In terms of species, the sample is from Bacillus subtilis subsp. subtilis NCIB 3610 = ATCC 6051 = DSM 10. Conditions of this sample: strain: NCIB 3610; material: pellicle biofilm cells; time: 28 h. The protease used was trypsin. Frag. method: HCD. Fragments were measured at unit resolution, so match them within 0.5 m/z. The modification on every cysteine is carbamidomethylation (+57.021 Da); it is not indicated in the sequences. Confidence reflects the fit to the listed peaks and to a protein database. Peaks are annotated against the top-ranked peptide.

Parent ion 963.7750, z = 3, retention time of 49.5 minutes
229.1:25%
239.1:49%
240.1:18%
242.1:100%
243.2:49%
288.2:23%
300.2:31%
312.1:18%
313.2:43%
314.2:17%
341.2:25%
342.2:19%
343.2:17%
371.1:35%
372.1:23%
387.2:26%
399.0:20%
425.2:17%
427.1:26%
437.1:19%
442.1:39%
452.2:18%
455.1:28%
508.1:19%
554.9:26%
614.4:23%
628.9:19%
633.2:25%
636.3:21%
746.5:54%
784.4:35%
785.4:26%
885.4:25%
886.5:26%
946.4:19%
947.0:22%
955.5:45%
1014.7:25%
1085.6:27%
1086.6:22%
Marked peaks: y4 508.1, y5 +Q 636.3, y16++ 947.0, b7 746.5, b8++ +H 442.1, b18++ 1014.7, b2-H2O 239.1, a3 300.2, a2 or b4++ 229.1
Leading candidate: QQAESSDHNQM[Oxidation]AVQEVNDLIQFADR
Confidence: highly likely
PTMs: oxidation on M11; Calculated mass: 2888.2995 Da; Share of listed intensity explained: 25%; Bonds covered: 6 of 24; Organism: Bacillus subtilis; Neutral mass: 2888.303 Da; Stretches of unproven order: Q1-D7, Q10-D18, F22-R25